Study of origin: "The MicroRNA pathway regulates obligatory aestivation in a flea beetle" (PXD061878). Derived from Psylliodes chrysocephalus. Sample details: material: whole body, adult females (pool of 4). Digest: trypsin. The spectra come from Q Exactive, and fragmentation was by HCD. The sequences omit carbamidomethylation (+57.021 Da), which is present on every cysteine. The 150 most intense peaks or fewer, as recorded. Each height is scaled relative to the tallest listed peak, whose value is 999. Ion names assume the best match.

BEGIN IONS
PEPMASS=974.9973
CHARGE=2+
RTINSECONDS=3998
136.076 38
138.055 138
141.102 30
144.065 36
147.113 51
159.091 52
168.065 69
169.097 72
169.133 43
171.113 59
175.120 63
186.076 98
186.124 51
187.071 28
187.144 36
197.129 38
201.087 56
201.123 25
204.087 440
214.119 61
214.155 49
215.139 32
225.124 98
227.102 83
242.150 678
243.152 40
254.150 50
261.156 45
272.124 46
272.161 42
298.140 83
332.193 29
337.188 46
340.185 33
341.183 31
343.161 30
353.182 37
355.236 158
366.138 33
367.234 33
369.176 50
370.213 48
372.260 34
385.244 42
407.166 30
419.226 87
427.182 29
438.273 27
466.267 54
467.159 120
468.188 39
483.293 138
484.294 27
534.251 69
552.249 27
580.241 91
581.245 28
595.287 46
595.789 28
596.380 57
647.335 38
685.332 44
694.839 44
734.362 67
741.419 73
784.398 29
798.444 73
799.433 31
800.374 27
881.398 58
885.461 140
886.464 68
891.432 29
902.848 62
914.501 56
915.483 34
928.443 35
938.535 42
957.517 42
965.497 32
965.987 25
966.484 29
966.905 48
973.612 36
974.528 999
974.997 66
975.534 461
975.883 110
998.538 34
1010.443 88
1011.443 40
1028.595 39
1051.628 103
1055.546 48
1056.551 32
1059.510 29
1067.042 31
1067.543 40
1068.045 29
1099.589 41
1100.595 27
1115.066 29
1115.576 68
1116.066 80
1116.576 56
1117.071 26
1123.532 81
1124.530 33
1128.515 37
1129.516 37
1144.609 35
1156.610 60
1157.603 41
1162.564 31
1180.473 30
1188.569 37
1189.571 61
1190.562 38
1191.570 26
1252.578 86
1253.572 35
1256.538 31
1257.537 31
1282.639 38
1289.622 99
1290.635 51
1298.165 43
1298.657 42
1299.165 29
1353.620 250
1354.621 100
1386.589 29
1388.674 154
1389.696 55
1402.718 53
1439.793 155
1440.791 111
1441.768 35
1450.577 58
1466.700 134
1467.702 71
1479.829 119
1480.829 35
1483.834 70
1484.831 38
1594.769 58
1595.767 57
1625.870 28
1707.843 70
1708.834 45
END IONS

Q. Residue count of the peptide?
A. 17 residues long.

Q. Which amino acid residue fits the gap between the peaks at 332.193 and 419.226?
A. The gap comes to 87.033. The residue that fits is serine (S), residue mass 87.032.

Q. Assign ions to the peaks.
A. y1 +K 147.113, y2 +N 261.156, y3 +A 332.193, y4 +S 419.226, y5 +D 534.251, y6 +L 647.335, y7 +S 734.362, y8 +M[Oxidation] 881.398, y9 +E 1010.443, y10 +L 1123.532, y11 +E 1252.578, y12 +T 1353.620, y13 +I 1466.700, y14 +Q 1594.769, y15 +I 1707.843, b2 +LQ 242.150, b3 +I 355.236, b4 +Q 483.293, b5 +I 596.380, y11-CH4SO 1188.569, y12-CH4SO 1289.622, b2-NH3 225.124, b4-NH3 466.267, a2 214.155, p-H2O²⁺ 965.987, p²⁺ 974.997, b2+i 243.152, b4+i 484.294, p-H2O²⁺+i 966.484, y9+i 1011.443, y10+i 1124.530, y11+i 1253.572, y12-CH4SO+i 1290.635, y12+i 1354.621, y13+i 1467.702, y14+i 1595.767, y15+i 1708.834

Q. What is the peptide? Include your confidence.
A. LQIQITELEM[Oxidation]SLDSANK (prob. 99%)

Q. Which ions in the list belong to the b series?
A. b2, b3, b4 and b5.

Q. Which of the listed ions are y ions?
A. y1, y2, y3, y4, y5, y6, y7, y8, y9, y10, y11, y12, y13, y14 and y15.

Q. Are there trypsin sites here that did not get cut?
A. The peptide contains none.

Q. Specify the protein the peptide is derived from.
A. Paramyosin (PSYICH_LOCUS13448, A0A9P0GES1), residues 547 to 563.